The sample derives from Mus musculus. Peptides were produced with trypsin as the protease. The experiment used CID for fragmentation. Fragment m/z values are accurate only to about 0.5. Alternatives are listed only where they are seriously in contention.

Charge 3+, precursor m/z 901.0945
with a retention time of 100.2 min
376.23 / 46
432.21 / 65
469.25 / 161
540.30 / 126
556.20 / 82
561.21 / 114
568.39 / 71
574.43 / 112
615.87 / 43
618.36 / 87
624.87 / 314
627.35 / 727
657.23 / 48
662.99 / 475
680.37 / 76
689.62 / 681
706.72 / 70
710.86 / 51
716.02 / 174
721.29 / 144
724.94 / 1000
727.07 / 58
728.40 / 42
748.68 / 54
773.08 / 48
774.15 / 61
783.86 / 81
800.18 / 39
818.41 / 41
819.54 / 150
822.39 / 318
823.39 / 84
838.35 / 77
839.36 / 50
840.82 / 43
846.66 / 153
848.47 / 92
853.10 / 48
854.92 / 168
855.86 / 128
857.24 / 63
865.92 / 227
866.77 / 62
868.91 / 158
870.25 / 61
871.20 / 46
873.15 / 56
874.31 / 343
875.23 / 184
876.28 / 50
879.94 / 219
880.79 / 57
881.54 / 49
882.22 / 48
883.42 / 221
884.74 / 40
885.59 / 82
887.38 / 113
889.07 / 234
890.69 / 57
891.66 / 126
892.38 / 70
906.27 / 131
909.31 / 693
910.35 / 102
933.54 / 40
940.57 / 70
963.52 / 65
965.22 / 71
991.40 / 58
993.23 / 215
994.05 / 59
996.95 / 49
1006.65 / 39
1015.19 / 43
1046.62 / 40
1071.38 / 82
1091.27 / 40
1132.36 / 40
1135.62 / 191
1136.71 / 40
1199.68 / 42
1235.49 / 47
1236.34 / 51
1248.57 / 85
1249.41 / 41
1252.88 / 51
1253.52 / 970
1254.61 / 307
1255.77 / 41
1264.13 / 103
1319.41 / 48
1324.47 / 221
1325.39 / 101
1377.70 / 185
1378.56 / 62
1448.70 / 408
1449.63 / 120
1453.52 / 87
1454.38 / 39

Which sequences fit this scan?
1. [TMT6plex]-SSGLFTSPEIEAPYSSEEEQER: 0.99

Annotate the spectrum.
432.21 y(3)
561.21 y(4)
906.27 y(7)
993.23 y(8)
1253.52 y(10)
627.35 y(10)^2
1324.47 y(11)
662.99 y(11)^2
1453.52 y(12)
783.86 y(13)^2
848.47 y(14)^2
940.57 y(16)^2
574.43 b(4)
721.29 b(5)
822.39 b(6)
909.31 b(7)
1248.57 b(10)
624.87 b(10)^2
1377.70 b(11)
689.62 b(11)^2
1448.70 b(12)
724.94 b(12)^2
854.92 b(14)^2
1071.38 b(18)^2
1199.68 b(20)^2
1264.13 b(21)^2
1235.49 y(10)-18
556.20 b(4)-18
716.02 b(12)-18^2
376.23 a(2)
1135.62 b(9) or b(19)^2
823.39 b(6)+i
910.35 b(7)+i
994.05 y(8)+i
1249.41 b(10)+i
1254.61 y(10)+i
1325.39 y(11)+i
1378.56 b(11)+i
1449.63 b(12)+i
1454.38 y(12)+i

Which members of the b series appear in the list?
b4, b5, b6, b7, b10, b11, b12, b14, b18, b20 and b21.

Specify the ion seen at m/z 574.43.
m/z 574.43: b(4), the first 4 residues (SSGL), charge 1+.